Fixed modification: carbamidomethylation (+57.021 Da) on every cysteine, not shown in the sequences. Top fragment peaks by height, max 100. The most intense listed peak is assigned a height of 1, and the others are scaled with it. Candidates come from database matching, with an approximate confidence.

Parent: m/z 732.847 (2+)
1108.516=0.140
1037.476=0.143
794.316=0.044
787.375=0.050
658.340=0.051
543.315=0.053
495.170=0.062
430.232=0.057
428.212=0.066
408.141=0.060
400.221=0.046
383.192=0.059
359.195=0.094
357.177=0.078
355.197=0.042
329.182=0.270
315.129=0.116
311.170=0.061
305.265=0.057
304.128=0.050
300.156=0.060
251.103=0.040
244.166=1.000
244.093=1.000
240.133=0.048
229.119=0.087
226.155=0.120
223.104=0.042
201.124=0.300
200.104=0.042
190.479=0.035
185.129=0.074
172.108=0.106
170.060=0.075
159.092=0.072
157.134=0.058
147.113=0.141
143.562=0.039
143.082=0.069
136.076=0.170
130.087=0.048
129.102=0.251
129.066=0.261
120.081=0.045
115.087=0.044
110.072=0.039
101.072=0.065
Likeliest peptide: AGDIASYEDLADPK, 99%
Modifications: none
Chemical formula: C63H97N15O25
Intensity explained: 82%
Bonds covered: 11 of 13
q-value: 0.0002
From protein: ABC-type transporter, periplasmic component: FeTfamily (H16_A0759, Q0KDL4)
Residues: 142-155
Precursor neutral mass: 1463.679 Da
Ion assignments: 147.113: y1, 244.166: y2, 359.195: y3, 430.232: y4, 543.315: y5, 658.340: y6, 787.375: y7, 1037.476: y9, 1108.516: y10, 129.066: b2, 244.093: b3, 357.177: b4, 428.212: b5, 129.102: y1-H2O, 130.087: y1-NH3, 226.155: y2-H2O, 101.072: a2, 329.182: a4, 400.221: a5, 157.134: internal-IA-CO, 185.129: internal-IA, 201.124: internal-DI-CO, 229.119: internal-DI, 251.103: internal-SY, 300.156: internal-DIA, 408.141: internal-YED, 495.170: internal-SYED, 136.076: immonium Y

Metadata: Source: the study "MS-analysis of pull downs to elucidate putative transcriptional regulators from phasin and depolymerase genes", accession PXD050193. Origin (species): Cupriavidus necator H16. Recorded for this sample: strain: Re2058/pCB113 (derived from H16); material: promoter pull-down eluate from crude protein extract; medium: mineral salts medium with canola oil and urea; treatment: promoter DNA pull-down. Digestion protease: trypsin. For these measurements the instrument was Q Exactive HF. Processing: isotope clusters collapsed and converted to charge 1; other peaks left as measured.